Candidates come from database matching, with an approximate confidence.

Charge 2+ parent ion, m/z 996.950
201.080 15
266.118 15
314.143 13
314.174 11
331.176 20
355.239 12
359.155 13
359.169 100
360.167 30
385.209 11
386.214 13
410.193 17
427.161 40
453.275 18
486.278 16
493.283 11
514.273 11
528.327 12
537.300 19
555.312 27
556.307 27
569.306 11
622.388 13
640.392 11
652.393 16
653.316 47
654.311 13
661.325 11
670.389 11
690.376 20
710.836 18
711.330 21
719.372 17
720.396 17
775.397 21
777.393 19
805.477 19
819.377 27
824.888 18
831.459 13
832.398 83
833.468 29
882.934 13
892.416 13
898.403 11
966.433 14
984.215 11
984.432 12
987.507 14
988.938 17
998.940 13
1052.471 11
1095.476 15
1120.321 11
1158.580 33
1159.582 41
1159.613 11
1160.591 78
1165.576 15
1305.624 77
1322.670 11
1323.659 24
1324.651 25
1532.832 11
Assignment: C[Pyro-carbamidomethyl]SVPFNPIEFHYENTR [0.40]; anything else [0.60]
Observed mass: 1991.885 Da
Annotation: {"y6": 819.377, "y7": 966.433, "y8": 1095.476, "y10": 1305.624, "y10²⁺": 653.316, "y13²⁺": 832.398, "b4": 427.161, "b8": 898.403, "int. PFN": 359.169, "int. PFNPI": 569.306}

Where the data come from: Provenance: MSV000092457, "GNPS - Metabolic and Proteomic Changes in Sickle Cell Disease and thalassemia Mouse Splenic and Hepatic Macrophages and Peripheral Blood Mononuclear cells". This one is from Mus musculus. Experimental condition: material: spleen macrophages; health: beta-thalassemia; genotype: Hbbth3/+ (heterozygous beta1/beta2 globin deletion). Peptides were generated by digestion with trypsin. The peptides were measured on timsTOF Pro 2.